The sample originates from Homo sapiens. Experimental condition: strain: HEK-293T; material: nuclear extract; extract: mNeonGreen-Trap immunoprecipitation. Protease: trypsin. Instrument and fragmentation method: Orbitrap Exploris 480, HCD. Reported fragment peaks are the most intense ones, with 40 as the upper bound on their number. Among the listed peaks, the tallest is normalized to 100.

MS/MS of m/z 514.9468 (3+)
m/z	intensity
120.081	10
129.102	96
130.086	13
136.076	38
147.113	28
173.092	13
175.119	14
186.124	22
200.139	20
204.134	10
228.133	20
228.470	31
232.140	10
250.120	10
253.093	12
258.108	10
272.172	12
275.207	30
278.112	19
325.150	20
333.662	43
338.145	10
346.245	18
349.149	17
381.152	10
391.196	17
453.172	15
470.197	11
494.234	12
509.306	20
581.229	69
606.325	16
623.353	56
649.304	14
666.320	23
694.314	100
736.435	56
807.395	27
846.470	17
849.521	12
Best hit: AEHDQLLLNYAKK
Assignment confidence: near certain
Mods: none
Molecular formula: C69H111N19O21
Calculated mass: 1541.8202 Da
Mass error: -1.0 ppm
Cleavages seen: 10 of 12
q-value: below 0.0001
Protein match: Lamin-B1 (LMNB1, P20700)
Residues: 112-124
Stretches of unproven order: A1-H3
Ion assignments:
y1-H2O 129.102
y1-NH3 130.086
immonium Y 136.076
y1 147.113
a2 173.092
AK internal 200.139
LN internal 228.133
NY-CO internal 250.120
HD internal 253.093
y2 275.207
NY internal 278.112
b3 338.145
y3 346.245
NYA internal 349.149
HDQ internal 381.152
LNY internal 391.196
b4 453.172
HDQL internal 494.234
y4 509.306
b5 581.229
y5-NH3 606.325
y5 623.353
a6 666.320
b6 694.314
y6 736.435
b7 807.395
y7 849.521